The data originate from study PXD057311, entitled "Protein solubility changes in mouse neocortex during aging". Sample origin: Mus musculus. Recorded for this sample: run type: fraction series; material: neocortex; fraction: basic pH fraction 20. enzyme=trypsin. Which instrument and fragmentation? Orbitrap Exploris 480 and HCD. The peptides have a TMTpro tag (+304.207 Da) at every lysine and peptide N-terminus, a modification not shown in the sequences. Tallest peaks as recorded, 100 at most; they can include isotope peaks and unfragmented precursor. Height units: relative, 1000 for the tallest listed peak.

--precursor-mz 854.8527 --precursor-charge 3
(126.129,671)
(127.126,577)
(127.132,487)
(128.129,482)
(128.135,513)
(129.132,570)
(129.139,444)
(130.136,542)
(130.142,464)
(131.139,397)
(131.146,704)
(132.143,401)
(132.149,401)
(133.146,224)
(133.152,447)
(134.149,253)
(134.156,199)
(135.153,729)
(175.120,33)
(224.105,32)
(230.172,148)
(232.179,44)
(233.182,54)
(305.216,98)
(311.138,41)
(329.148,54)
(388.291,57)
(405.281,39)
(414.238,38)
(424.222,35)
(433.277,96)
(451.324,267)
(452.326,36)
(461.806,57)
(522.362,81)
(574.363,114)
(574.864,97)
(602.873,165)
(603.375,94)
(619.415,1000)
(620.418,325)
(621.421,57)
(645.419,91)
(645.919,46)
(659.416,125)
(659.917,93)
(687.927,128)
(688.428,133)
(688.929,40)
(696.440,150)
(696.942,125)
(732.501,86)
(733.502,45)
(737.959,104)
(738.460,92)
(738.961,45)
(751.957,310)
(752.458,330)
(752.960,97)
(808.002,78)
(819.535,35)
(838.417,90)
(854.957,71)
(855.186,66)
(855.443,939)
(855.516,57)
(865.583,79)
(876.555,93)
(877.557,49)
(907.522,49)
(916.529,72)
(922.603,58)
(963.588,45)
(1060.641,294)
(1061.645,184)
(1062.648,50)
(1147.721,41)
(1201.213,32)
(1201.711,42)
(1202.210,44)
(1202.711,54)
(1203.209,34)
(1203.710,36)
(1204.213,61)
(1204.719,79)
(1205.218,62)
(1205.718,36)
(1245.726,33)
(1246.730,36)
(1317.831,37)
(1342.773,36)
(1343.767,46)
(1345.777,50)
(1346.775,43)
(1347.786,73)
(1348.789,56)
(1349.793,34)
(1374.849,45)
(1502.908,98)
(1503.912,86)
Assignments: 451.324 is y1 +K, 522.362 is y2 +A, 619.415 is y3 +P, 732.501 is y4 +L, 819.535 is y5 +S, 876.555 is y6 +G, 963.588 is y7 +S, 1060.641 is y8 +P, 1245.726 is y10 +GQ, 433.277 is b1 +Q, 865.583 is b2 +K, 922.603 is b3 +G, 461.806 is b3^2, 1147.721 is b5 +PQ, 574.363 is b5^2, 602.873 is b6^2 +G, 1317.831 is b7 +L, 659.416 is b7^2, 1374.849 is b8 +G, 687.927 is b8^2, 1502.908 is b9 +Q, 751.957 is b9^2, 907.522 is b13-NH3^2, 405.281 is a1, 329.148 is int(PSGS), 305.216 is tag ion, 126.129 is reporter, 127.126 is reporter, 127.132 is reporter, 128.129 is reporter, 128.135 is reporter, 129.132 is reporter, 129.139 is reporter, 130.136 is reporter, 130.142 is reporter, 131.139 is reporter, 131.146 is reporter, 132.143 is reporter, 132.149 is reporter, 133.146 is reporter, 133.152 is reporter, 134.149 is reporter, 134.156 is reporter, 135.153 is reporter, 452.326 is y1 13C, 574.864 is b5^2 13C, 603.375 is b6^2 13C, 620.418 is y3 13C, 621.421 is y3 13C2, 659.917 is b7^2 13C, 688.428 is b8^2 13C, 688.929 is b8^2 13C2, 733.502 is y4 13C, 752.458 is b9^2 13C, 752.960 is b9^2 13C2, 877.557 is y6 13C, 1061.645 is y8 13C, 1062.648 is y8 13C2, 1246.730 is y10 13C, 1503.912 is b9 13C
Sequence: QKGPQGLGQPSGSLPAK - confident
PTMs: only the fixed ones
Precursor error: +9.8 ppm
Matched intensity: 81%
Protein: Protein bassoon (Bsn, O88737)
Precursor neutral mass: 2561.536 Da
Order not shown by the fragments: P4-Q5